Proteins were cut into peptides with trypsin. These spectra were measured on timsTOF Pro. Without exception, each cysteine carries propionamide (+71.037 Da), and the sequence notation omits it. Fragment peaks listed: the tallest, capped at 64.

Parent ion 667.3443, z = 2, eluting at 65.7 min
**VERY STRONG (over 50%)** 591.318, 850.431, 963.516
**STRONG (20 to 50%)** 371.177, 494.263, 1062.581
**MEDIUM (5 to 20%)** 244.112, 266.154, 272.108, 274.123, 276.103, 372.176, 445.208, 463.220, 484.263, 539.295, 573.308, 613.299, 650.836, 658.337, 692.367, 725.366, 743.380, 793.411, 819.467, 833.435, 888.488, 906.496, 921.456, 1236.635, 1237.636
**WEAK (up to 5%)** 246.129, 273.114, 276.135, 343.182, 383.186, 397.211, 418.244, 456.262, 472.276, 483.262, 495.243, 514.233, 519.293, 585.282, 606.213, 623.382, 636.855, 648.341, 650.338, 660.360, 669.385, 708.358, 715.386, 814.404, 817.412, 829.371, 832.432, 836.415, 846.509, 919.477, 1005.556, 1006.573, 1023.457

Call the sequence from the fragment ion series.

Converting the precursor at m/z 667.3443 (2+) to neutral mass gives 1332.674 Da.

y ions, from the C-terminus, starting at water plus a proton (19.018):
y? 397.211: +378.193 = an unread stretch
y? 494.263: +97.052 = P
y? 591.318: +97.055 = P
y? 692.367: +101.049 = T
y? 793.411: +101.044 = T
y? 850.431: +57.020 = G
y? 963.516: +113.085 = L/I
y? 1062.581: +99.065 = V
y? 1236.635: +174.054 = C(+71.04)
Interval from the last y ion to the full peptide (MH+): 97.05 = P

The b-ion series, read from the N-terminus, with a start of 1.007 (one proton):
b2 272.108: +271.101 = a gap that may be C(+71.04) + P (this step gives no order)
b3 371.177: +99.069 = V
b4 484.263: +113.086 = L/I
b? 743.380: +259.117 = a gap that may be K + M, or M + Q (this step gives no order)

From these steps alone: PCVLGTTPP<gap 378.193>. Mass does not tell L from I, so L stands for either.

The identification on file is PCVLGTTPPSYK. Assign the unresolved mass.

SYK accounts for the 378.193 gap (calc. 378.190).
Its calculated mass is 1332.675 Da, and the precursor gives 1332.674.

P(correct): 0.99
Annotated peaks:
591.318 y5
850.431 y8
963.516 y9
371.177 b3
1062.581 y10
494.263 y4
272.108 b2
725.366 b7-H2O
793.411 y7
484.263 b4
692.367 y6
244.112 a2
743.380 b7
274.123 internal CV
1237.636 y11 isotope
1236.635 y11
573.308 y5-H2O
445.208 internal PPSY
658.337 parent-H2O²⁺
343.182 a3
246.129 internal CV-CO
832.432 y8-H2O
397.211 y3
919.477 b9-H2O
715.386 a7